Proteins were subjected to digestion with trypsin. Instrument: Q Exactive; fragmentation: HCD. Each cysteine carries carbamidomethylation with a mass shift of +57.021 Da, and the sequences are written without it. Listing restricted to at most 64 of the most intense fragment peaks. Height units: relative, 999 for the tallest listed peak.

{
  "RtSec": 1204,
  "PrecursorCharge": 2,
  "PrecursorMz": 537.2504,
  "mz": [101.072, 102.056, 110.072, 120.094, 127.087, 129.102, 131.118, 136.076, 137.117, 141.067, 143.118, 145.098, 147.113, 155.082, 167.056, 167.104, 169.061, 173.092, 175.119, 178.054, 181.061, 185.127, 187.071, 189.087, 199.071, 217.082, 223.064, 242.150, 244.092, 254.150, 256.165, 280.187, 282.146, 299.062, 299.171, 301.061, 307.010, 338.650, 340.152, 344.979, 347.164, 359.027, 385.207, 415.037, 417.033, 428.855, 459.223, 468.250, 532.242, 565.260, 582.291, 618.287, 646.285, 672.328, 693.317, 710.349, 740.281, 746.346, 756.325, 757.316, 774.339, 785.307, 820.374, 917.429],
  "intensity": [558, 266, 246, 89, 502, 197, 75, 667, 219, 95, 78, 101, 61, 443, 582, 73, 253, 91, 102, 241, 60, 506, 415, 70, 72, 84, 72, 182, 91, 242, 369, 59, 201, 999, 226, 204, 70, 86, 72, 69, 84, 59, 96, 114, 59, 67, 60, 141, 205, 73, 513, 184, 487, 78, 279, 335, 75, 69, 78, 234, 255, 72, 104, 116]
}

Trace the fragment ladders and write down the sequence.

The precursor, m/z 537.2504 with charge state 2+, has neutral mass 1072.486 Da.

y series read C-terminus first; origin at water plus a proton (19.018):
y1 185.127: +166.109 = R(+10.01)
y2 256.165: +71.038 = A
y3 385.207: +129.042 = E
y4 532.242: +147.035 = M(+15.99)
y5 646.285: +114.043 = N
y6 774.339: +128.054 = Q
Subtracting the last y ion from MH+: 299.15 = a gap (could be L/I + W, in either order)

Reading, N- to C-terminus: [gap 299.15]QNM(+15.99)EAR(+10.01) (unresolved stretches are given as masses).

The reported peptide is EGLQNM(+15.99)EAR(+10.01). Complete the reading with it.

Gap 299.15 -> EGL (299.148)
Total: 1072.485 Da calculated, 1072.486 Da from the precursor.

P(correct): 99%
Annotation:
mz,ion
101.072,imm Q
102.056,a1
169.061,b2-18
185.127,y1
187.071,b2
256.165,y2
282.146,b3-18
299.171,internal-GLQ
385.207,y3
532.242,y4
582.291,y5-64
646.285,y5
710.349,y6-64
757.316,y6-17
774.339,y6